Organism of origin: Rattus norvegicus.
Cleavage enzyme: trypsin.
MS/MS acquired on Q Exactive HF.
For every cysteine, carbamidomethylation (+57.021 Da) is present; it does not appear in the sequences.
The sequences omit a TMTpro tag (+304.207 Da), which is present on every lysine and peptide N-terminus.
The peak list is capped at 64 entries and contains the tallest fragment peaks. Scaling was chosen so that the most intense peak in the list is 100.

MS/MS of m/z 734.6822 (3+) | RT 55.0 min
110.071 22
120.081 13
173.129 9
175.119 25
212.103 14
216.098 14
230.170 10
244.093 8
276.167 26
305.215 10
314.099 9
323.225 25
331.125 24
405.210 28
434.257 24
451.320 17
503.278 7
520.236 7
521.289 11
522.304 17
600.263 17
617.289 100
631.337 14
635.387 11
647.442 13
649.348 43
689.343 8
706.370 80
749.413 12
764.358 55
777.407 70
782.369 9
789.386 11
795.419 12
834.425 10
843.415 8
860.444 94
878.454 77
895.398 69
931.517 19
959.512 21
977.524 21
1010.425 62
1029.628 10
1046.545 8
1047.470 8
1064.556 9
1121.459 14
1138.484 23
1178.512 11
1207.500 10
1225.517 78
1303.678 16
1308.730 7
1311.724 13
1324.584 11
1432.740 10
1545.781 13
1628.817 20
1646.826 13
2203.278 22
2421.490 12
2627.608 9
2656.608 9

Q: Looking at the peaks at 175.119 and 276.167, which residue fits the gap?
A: The difference is 101.048, which corresponds to threonine (T), residue mass 101.048.

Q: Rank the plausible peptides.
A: ESQGATVSQDMFPDETR
Estimated confidence: 99%
Other possibilities: none in contention

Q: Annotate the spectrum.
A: Imm-F (120.081); y1 (175.119); SQ internal (216.098); QD internal (244.093); y2 (276.167); intact tag (305.215); SQD internal (331.125); y3 (405.210); b1 (434.257); b2-H2O (503.278); y4 (520.236); b2 (521.289); y5-NH3 (600.263); y5 (617.289); b3-H2O (631.337); b3 (649.348); b4-NH3 (689.343); b4 (706.370); a5 (749.413); y6 (764.358); b5 (777.407); b6-H2O (860.444); b6 (878.454); y7 (895.398); b7-H2O (959.512); b7 (977.524); y8 (1010.425); b8-H2O (1046.545); b8 (1064.556); y9-NH3 (1121.459); y9 (1138.484); y10-H2O (1207.500); y10 (1225.517); y11 (1324.584)

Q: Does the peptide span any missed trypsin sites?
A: None were missed.